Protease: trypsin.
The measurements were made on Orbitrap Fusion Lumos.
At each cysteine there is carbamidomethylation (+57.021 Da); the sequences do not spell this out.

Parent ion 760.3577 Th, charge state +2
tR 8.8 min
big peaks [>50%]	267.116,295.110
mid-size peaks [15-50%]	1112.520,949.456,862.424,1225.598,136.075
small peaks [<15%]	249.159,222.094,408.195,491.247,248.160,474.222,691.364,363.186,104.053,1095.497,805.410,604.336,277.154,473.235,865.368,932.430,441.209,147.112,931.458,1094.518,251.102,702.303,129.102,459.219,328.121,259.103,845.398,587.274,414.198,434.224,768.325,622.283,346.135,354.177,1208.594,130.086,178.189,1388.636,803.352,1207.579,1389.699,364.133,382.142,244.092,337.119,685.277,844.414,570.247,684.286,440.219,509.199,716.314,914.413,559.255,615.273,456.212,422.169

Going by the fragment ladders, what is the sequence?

The uncharged mass of the precursor at m/z 760.3577 (2+) is 1518.701 Da.

Take water plus a proton (19.018) as the start and read the y series from the C-terminus:
y1 147.112: +128.094 = K
y2 248.160: +101.048 = T
y3 363.186: +115.026 = D
y4 491.247: +128.061 = Q
y6 691.364: +200.117 = a gap consistent with L/I + S, or T + V
y7 805.410: +114.046 = N
y8 862.424: +57.014 = G
y9 949.456: +87.032 = S
y10 1112.520: +163.064 = Y
y11 1225.598: +113.078 = L/I
Mass difference, last y ion to MH+: 294.11 = a gap consistent with F + M(+15.99), or M + Y

The b-ion series, read from the N-terminus, with a start of 1.007 (one proton):
b2 295.110: +294.103 = a gap consistent with F + M(+15.99), or M + Y
b3 408.195: +113.085 = L/I

What the steps support is [gap 294.103]LYSGN[gap 200.117]QDTK; they leave the rest open. Each L may be isoleucine.

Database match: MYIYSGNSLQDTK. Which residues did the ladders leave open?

294.103: MY, 294.104 by calculation
200.117: SL, 200.116 by calculation
Whole peptide: calculated 1518.702 Da, measured 1518.701.

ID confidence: confident
Assigned peaks:
104.053	M immonium
129.102	y1-H2O
130.086	y1-NH3
136.075	Y immonium
147.112	y1
244.092	internal QD
248.160	y2
249.159	internal YI-CO
251.102	internal YS
259.103	internal SGN
267.116	a2
277.154	internal YI
295.110	b2
346.135	internal SGNS
363.186	y3
408.195	b3
422.169	internal YSGN
440.219	internal YIY
473.235	y4-H2O
474.222	y4-NH3
491.247	y4
691.364	y6
805.410	y7
844.414	y8-H2O
845.398	y8-NH3
862.424	y8
932.430	y9-NH3
949.456	y9
1094.518	y10-H2O
1095.497	y10-NH3
1112.520	y10
1225.598	y11